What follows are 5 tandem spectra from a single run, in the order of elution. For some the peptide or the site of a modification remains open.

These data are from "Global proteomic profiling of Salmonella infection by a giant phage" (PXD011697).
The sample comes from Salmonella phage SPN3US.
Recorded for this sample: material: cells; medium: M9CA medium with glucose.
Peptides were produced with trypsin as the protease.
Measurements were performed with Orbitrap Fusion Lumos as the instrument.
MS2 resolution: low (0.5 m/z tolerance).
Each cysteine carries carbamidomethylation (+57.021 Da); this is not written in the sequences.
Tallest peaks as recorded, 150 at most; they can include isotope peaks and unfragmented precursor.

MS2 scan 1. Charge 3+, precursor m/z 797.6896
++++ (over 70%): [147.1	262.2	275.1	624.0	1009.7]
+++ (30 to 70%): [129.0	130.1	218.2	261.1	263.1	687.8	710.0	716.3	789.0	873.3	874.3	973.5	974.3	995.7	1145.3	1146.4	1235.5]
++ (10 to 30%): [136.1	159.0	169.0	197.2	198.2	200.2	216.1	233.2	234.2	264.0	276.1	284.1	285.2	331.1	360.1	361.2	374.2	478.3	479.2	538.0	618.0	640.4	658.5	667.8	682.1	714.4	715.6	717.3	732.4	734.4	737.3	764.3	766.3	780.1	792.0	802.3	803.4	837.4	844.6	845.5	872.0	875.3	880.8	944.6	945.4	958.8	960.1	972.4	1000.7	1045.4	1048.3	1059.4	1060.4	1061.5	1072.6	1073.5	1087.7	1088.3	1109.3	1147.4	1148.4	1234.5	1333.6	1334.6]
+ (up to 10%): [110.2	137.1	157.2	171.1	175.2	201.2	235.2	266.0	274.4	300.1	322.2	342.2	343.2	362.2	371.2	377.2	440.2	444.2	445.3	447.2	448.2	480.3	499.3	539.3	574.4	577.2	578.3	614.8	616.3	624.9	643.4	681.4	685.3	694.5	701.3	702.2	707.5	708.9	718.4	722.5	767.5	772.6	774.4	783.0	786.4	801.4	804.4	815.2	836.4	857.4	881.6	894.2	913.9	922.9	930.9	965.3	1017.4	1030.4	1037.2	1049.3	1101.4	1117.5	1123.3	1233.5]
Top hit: TNDQQDRDGN(+0.98)GDRAESWAVGAK - 90%
Assigned peaks: y1 147.1, y2 218.2, y3 275.1, y4 374.2, y5 445.3, y10++ 538.0, y12++ 624.0, y13++ 681.4, y14++ 710.0, y15++ 767.5, y16++ 845.5, y19+++ 687.8, b2 216.1, b3 331.1, b6 702.2, b8 973.5, b9 1030.4, b13++ 737.3, b15++ 837.4, b16++ 880.8, b18++ 1009.7, b20++ 1087.7, y1-H2O 129.0, b10 or y21++ 1145.3, imm W 159.0

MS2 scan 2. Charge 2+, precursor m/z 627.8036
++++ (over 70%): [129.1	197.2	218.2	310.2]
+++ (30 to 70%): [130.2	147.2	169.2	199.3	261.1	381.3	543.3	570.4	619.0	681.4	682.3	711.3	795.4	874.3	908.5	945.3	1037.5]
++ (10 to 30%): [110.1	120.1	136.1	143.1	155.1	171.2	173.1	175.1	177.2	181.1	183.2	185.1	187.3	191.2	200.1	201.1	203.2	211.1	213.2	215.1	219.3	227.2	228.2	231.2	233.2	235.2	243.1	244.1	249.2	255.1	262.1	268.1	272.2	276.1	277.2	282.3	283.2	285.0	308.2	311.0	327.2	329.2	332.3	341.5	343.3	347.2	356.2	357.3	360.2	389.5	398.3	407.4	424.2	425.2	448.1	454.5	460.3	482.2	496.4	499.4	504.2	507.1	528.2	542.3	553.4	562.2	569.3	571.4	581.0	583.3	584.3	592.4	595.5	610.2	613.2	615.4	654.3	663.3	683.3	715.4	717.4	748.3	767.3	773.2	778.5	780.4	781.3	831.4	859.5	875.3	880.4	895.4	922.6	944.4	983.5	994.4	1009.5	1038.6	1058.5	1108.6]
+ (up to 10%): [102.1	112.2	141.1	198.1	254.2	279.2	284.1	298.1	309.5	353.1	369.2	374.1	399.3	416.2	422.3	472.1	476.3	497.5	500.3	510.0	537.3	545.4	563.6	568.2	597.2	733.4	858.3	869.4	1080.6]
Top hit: (+26.02)-LGLAYGGDGYDK - 80%
Assigned peaks: y1 147.2, y2 262.1, y3 425.2, y4 482.2, y5 597.2, y6 654.3, y7 711.3, y8 874.3, y9 945.3, y10 1058.5, b2 197.2, b3 310.2, b4 381.3, b11 1108.6, y1-H2O 129.1, y2-H2O 244.1, a1 112.2, a2 169.2, a3 282.3, p-H2O++ 619.0, imm Y 136.1, y8 isotope 875.3

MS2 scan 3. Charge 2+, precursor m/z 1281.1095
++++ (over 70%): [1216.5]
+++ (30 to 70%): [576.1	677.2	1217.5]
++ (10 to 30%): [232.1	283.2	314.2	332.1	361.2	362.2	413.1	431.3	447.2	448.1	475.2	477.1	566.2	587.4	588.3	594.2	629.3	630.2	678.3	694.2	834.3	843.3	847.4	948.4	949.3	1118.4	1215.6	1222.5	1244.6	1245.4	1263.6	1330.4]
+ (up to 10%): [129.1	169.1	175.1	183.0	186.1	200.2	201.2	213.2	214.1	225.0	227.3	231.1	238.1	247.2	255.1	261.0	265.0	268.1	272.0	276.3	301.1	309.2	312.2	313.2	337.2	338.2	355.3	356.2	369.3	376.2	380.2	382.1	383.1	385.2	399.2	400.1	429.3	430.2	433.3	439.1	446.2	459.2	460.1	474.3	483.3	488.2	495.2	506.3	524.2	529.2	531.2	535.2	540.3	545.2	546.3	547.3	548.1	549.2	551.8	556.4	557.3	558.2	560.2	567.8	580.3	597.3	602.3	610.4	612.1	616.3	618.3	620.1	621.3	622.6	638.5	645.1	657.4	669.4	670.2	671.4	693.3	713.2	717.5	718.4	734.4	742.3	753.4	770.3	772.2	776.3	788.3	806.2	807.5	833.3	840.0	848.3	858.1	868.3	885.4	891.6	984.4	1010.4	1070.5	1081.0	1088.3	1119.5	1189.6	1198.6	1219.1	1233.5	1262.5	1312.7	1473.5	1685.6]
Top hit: VTETYPANPNGSPN(+0.98)GITAVTTENGR - 80%; VTETYPANPN(+0.98)GSPNGITAVTTENGR - 10%
Too few site-determining ions to place the modification firmly.
Assigned peaks for the leading candidate: y1 175.1, y2 232.1, y4 475.2, y5 576.1, y6 677.2, y7 776.3, y8 847.4, y9 948.4, y11 1118.4, y12 1233.5, y13 1330.4, y17 1685.6, y17++ 843.3, b4 431.3, b5 594.2, y5-H2O 558.2, y12-NH3 1216.5, y24-H2O++ 1222.5, b2-H2O 183.0, b3-H2O 312.2, b4-H2O 413.1, b10-NH3 1070.5, a5 566.2, a7 734.4, y6 isotope 678.3, y11 isotope 1119.5, y12-NH3 isotope 1217.5

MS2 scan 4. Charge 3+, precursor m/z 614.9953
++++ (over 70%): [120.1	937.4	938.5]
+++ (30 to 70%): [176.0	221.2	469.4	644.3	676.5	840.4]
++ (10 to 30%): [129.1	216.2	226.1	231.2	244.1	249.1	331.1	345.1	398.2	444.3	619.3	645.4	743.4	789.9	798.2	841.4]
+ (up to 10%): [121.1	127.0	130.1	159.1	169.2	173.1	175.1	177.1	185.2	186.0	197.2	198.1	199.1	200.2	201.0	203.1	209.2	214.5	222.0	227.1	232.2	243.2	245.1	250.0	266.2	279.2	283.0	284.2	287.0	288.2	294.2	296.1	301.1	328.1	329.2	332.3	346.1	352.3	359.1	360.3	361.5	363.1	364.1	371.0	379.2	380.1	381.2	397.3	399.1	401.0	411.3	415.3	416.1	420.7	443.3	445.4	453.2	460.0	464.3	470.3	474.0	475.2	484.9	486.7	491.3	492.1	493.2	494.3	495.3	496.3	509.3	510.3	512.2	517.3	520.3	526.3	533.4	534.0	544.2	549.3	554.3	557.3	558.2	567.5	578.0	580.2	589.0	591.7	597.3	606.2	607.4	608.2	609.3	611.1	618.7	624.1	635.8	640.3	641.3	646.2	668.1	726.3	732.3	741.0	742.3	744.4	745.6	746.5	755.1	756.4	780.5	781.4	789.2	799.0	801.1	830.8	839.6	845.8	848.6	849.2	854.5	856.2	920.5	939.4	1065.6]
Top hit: FTNENGN(+0.98)KPPVSLIVGR - 55%; FTNEN(+0.98)GNKPPVSLIVGR - 35%
Too few site-determining ions to place the modification firmly.
Assigned peaks for the leading candidate: y1 175.1, y3 331.1, y4 444.3, y5 557.3, y6 644.3, y7 743.4, y8 840.4, y9 937.4, y9++ 469.4, y10 1065.6, y12++ 619.3, y13++ 676.5, y14++ 741.0, y16++ 848.6, b2 249.1, b3 363.1, b4 492.1, b5 606.2, b3-H2O 345.1, a2 221.2, imm F 120.1, y4 isotope 445.4, y6 isotope 645.4, y7 isotope 744.4, y8 isotope 841.4

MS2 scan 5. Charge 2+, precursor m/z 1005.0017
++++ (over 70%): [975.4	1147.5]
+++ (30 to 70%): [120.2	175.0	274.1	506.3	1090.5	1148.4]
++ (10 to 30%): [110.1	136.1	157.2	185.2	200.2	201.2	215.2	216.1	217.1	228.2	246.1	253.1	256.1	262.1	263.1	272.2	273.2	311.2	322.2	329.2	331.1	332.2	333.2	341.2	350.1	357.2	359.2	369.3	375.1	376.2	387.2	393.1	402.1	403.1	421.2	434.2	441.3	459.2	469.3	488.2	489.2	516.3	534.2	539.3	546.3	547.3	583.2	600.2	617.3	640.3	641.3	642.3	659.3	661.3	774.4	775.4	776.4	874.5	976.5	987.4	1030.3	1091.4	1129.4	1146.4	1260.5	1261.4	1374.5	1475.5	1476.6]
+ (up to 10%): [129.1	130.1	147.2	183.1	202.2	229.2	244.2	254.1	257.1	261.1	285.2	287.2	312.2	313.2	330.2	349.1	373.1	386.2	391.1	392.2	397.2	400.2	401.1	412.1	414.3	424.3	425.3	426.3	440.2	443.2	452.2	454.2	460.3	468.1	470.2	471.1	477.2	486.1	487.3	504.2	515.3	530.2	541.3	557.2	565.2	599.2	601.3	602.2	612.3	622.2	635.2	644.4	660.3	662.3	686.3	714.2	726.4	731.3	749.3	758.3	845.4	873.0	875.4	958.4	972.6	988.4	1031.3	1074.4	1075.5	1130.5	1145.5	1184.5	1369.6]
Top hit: FDSAITNLGN(+0.98)TVTNLNSAR - 65%; FDSAITNLGNTVTNLN(+0.98)SAR - 15%; FDSAITNLGNTVTN(+0.98)LNSAR - 10%
Too few site-determining ions to place the modification firmly.
Assigned peaks for the leading candidate: y1 175.0, y2 246.1, y3 333.2, y7 775.4, y9 975.4, y9++ 488.2, y10 1090.5, y11 1147.5, y12 1260.5, y13 1374.5, y14 1475.5, b3 350.1, b4 421.2, b5 534.2, b6 635.2, b7 749.3, y7-NH3 758.3, y9-NH3 958.4, y11-H2O 1129.4, y11-H2O++ 565.2, b4-H2O 403.1, b6-H2O 617.3, b7-H2O 731.3, b8-NH3 845.4, a4 393.1, a5 506.3, y9 isotope 976.5, y10 isotope 1091.4, y11 isotope 1148.4, y12 isotope 1261.4, y14 isotope 1476.6